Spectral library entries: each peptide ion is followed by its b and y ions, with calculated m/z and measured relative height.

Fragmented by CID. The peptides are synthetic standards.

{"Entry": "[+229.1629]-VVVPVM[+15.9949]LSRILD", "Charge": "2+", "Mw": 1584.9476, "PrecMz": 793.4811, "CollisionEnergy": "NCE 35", "peaks": {"329.239": [50.0, "b1"],"428.307": [66.7, "b2"],"527.375": [83.3, "b3"],"613.878": [33.3, "b9++"],"670.420": [16.7, "b10++"],"726.962": [100.0, "b11++"],"1059.587": [66.7, "y9"],"1158.655": [16.7, "y10"],"1257.724": [33.3, "y11"]}}

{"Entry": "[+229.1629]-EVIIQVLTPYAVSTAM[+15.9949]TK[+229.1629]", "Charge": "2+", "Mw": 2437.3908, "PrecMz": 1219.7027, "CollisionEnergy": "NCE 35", "peaks": {"359.213": [3.4, "b1"],"376.276": [3.4, "y1"],"458.281": [11.9, "b2"],"477.323": [1.7, "y2"],"571.365": [27.1, "b3"],"624.359": [3.4, "y3"],"684.449": [27.1, "b4"],"695.396": [3.4, "y4"],"796.444": [5.1, "y5"],"812.508": [42.4, "b5"],"813.952": [15.3, "y13++"],"883.476": [13.6, "y6"],"911.576": [64.4, "b6"],"982.544": [6.8, "y7"],"1024.660": [66.1, "b7"],"1053.581": [6.8, "y8"],"1125.708": [88.1, "b8"],"1313.697": [100.0, "y10"],"1385.824": [1.7, "b10"],"1414.745": [39.0, "y11"],"1456.861": [3.4, "b11"],"1527.829": [27.1, "y12"],"1555.930": [5.1, "b12"],"1626.897": [11.9, "y13"],"1754.956": [10.2, "y14"],"1868.040": [6.8, "y15"],"1981.124": [3.4, "y16"]}}

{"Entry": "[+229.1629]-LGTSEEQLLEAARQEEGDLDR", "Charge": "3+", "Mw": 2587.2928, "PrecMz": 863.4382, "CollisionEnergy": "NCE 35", "peaks": {"343.254": [5.0, "b1"],"400.276": [2.5, "b2"],"403.230": [33.7, "y3"],"501.323": [6.2, "b3"],"518.257": [1.2, "y4"],"559.265": [1.2, "y9++"],"575.278": [17.5, "y5"],"588.355": [3.8, "b4"],"630.302": [12.5, "y11++"],"704.321": [13.7, "y6"],"717.398": [13.7, "b5"],"807.908": [1.2, "y14++"],"814.446": [10.0, "b13++"],"833.364": [3.8, "y7"],"846.441": [8.8, "b6"],"936.458": [3.8, "y16++"],"961.422": [5.0, "y8"],"974.499": [15.0, "b7"],"1000.980": [1.2, "y17++"],"1007.518": [31.2, "b16++"],"1036.029": [3.8, "b17++"],"1087.583": [10.0, "b8"],"1093.542": [55.0, "b18++"],"1123.530": [28.8, "y20++"],"1150.084": [2.5, "b19++"],"1200.667": [6.2, "b9"],"1207.598": [100.0, "b20++"],"1329.710": [8.8, "b10"],"1400.747": [2.5, "b11"],"1471.784": [1.2, "b12"]}}

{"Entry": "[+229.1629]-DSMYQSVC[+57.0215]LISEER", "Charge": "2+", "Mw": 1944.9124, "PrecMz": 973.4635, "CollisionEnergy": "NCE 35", "peaks": {"304.162": [21.9, "y2"],"345.197": [57.5, "b1"],"432.229": [32.9, "b2"],"433.204": [12.3, "y3"],"453.721": [1.4, "y7++"],"503.255": [13.7, "y8++"],"520.236": [26.0, "y4"],"546.771": [9.6, "y9++"],"563.270": [56.2, "b3"],"633.320": [32.9, "y5"],"726.333": [58.9, "b4"],"746.404": [32.9, "y6"],"757.853": [5.5, "y12++"],"801.369": [5.5, "y13++"],"854.392": [75.3, "b5"],"906.435": [54.8, "y7"],"941.424": [100.0, "b6"],"1005.503": [23.3, "y8"],"1040.492": [41.1, "b7"],"1092.535": [68.5, "y9"],"1200.523": [35.6, "b8"],"1220.594": [54.8, "y10"],"1313.607": [52.1, "b9"],"1383.657": [58.9, "y11"],"1426.691": [58.9, "b10"],"1513.723": [4.1, "b11"],"1514.698": [26.0, "y12"],"1601.730": [49.3, "y13"],"1642.765": [15.1, "b12"],"1771.808": [28.8, "b13"]}}

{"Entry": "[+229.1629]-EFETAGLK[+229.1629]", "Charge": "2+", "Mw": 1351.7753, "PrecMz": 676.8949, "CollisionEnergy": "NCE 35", "peaks": {"359.213": [54.0, "b1"],"359.737": [3.0, "y5++"],"376.276": [55.0, "y1"],"489.360": [18.0, "y2"],"506.281": [32.0, "b2"],"546.381": [75.0, "y3"],"617.418": [55.0, "y4"],"635.324": [90.0, "b3"],"718.466": [100.0, "y5"],"736.371": [43.0, "b4"],"807.409": [41.0, "b5"],"847.509": [43.0, "y6"],"864.430": [43.0, "b6"],"977.514": [41.0, "b7"],"994.577": [94.0, "y7"]}}

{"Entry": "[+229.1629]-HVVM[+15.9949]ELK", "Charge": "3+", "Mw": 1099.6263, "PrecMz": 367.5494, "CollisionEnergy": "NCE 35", "peaks": {"130.602": [4.1, "y2++"],"147.113": [4.1, "y1"],"184.118": [2.0, "b1++"],"233.652": [4.1, "b2++"],"260.197": [36.7, "y2"],"268.641": [1.0, "y4++"],"283.187": [13.3, "b3++"],"318.175": [6.1, "y5++"],"356.704": [19.4, "b4++"],"389.239": [8.2, "y3"],"421.226": [100.0, "b5++"],"466.298": [17.3, "b2"],"477.768": [5.1, "b6++"],"536.275": [23.5, "y4"],"565.366": [12.2, "b3"],"635.343": [10.2, "y5"],"734.412": [1.0, "y6"],"841.444": [1.0, "b5"]}}

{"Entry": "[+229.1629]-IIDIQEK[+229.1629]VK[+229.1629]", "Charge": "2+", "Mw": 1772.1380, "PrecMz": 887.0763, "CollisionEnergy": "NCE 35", "peaks": {"343.254": [23.0, "b1"],"376.276": [27.0, "y1"],"456.338": [13.0, "b2"],"475.344": [11.0, "y2"],"481.326": [2.0, "y4++"],"545.355": [5.0, "y5++"],"571.365": [100.0, "b3"],"601.897": [71.0, "y6++"],"649.908": [19.0, "b7++"],"659.411": [26.0, "y7++"],"684.449": [16.0, "b4"],"699.442": [19.0, "b8++"],"715.953": [22.0, "y8++"],"812.508": [19.0, "b5"],"832.602": [35.0, "y3"],"941.551": [22.0, "b6"],"961.645": [20.0, "y4"],"1089.703": [25.0, "y5"],"1202.787": [72.0, "y6"],"1298.808": [17.0, "b7"],"1317.814": [27.0, "y7"],"1397.877": [21.0, "b8"],"1430.898": [29.0, "y8"]}}

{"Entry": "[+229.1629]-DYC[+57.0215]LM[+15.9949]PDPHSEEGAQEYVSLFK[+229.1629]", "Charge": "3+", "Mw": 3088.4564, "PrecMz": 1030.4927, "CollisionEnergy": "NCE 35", "peaks": {"345.197": [2.0, "b1"],"376.276": [10.0, "y1"],"508.260": [2.0, "b2"],"523.344": [10.0, "y2"],"636.428": [5.0, "y3"],"657.369": [2.0, "y9++"],"668.291": [3.0, "b3"],"687.805": [3.0, "b9++"],"723.460": [22.0, "y4"],"731.321": [4.0, "b10++"],"750.401": [2.0, "y11++"],"781.375": [6.0, "b4"],"795.842": [3.0, "b11++"],"814.922": [2.0, "y12++"],"822.529": [11.0, "y5"],"858.438": [3.0, "y13++"],"860.363": [8.0, "b12++"],"888.874": [3.0, "b13++"],"924.393": [8.0, "b14++"],"926.968": [4.0, "y14++"],"928.411": [14.0, "b5"],"975.494": [100.0, "y15++"],"985.592": [20.0, "y6"],"988.422": [16.0, "b15++"],"1052.943": [7.0, "b16++"],"1081.534": [2.0, "y17++"],"1114.635": [11.0, "y7"],"1134.475": [9.0, "b17++"],"1140.490": [53.0, "b7"],"1184.009": [4.0, "b18++"],"1211.594": [2.0, "y19++"],"1227.525": [7.0, "b19++"],"1237.543": [1.0, "b8"],"1242.693": [8.0, "y8"],"1284.067": [1.0, "b20++"],"1291.609": [1.0, "y20++"],"1313.730": [3.0, "y9"],"1357.601": [3.0, "b21++"],"1370.752": [8.0, "y10"],"1373.141": [4.0, "y21++"],"1374.602": [3.0, "b9"],"1461.634": [1.0, "b10"],"1499.794": [3.0, "y11"],"1628.837": [3.0, "y12"],"1715.869": [4.0, "y13"]}}

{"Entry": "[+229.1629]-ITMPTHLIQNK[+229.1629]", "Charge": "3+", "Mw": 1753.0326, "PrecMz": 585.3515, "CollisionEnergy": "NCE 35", "peaks": {"309.692": [2.0, "y3++"],"343.254": [3.0, "b1"],"376.276": [22.0, "y1"],"422.776": [3.0, "y5++"],"444.302": [2.0, "b2"],"455.755": [71.0, "b6++"],"490.319": [37.0, "y2"],"491.306": [16.0, "y6++"],"512.297": [100.0, "b7++"],"541.830": [5.0, "y7++"],"568.839": [42.0, "b8++"],"575.342": [11.0, "b3"],"590.356": [1.0, "y8++"],"618.377": [72.0, "y3"],"632.868": [50.0, "b9++"],"672.395": [1.0, "b4"],"689.889": [16.0, "b10++"],"706.400": [7.0, "y10++"],"731.461": [61.0, "y4"],"773.443": [19.0, "b5"],"844.545": [15.0, "y5"],"910.502": [8.0, "b6"],"1023.586": [1.0, "b7"]}}

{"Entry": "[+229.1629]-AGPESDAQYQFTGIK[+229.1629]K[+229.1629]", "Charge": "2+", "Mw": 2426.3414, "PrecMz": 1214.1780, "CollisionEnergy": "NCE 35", "peaks": {"358.229": [2.0, "b2"],"376.276": [8.0, "y1"],"455.282": [1.0, "b3"],"584.324": [21.0, "b4"],"671.356": [4.0, "b5"],"721.942": [3.0, "y8++"],"733.534": [30.0, "y2"],"786.383": [100.0, "b6"],"821.490": [21.0, "y10++"],"846.618": [8.0, "y3"],"857.420": [6.0, "b7"],"879.004": [5.0, "y11++"],"903.639": [35.0, "y4"],"922.520": [12.0, "y12++"],"985.479": [33.0, "b8"],"987.041": [3.0, "y13++"],"1004.687": [27.0, "y5"],"1026.544": [28.0, "b15++"],"1035.567": [23.0, "y14++"],"1064.078": [44.0, "y15++"],"1148.542": [20.0, "b9"],"1151.755": [36.0, "y6"],"1276.601": [22.0, "b10"],"1279.814": [17.0, "y7"],"1423.669": [12.0, "b11"],"1442.877": [25.0, "y8"],"1524.717": [10.0, "b12"],"1570.936": [8.0, "y9"],"1581.738": [7.0, "b13"],"1641.973": [71.0, "y10"],"1694.822": [16.0, "b14"],"1757.000": [6.0, "y11"],"1844.032": [11.0, "y12"]}}